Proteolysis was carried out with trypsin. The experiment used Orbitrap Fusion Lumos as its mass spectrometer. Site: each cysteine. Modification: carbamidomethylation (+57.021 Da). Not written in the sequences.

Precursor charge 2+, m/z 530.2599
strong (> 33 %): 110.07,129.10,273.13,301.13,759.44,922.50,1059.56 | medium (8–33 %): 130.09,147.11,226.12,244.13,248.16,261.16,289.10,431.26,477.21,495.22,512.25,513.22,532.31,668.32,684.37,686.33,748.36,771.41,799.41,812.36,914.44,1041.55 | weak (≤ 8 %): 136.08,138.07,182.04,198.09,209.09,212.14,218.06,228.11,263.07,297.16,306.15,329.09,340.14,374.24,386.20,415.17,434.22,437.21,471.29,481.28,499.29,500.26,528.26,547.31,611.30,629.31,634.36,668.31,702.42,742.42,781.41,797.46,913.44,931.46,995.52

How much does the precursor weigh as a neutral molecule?
The value is 1058.505 Da, the product of (m/z − 1.00728) and 2.

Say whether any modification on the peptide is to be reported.
Yes, it carries oxidation on M2.

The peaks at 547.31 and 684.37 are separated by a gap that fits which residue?
gap=137.06; residue=histidine (H); residue mass=137.06

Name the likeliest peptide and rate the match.
DM[+15.9949]IHIADTK
Probability: 99%
Other candidates: none

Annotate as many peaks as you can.
y1 147.11
y2 248.16
y4 434.22
y5 547.31
y6 684.37
y7 797.46
b2 263.07
b4 513.22
b7 812.36
y1-18 129.10
y1-17 130.09
b7-64 748.36
internal HIAD 437.21
H immonium 110.07

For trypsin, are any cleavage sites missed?
Missed cleavages: none.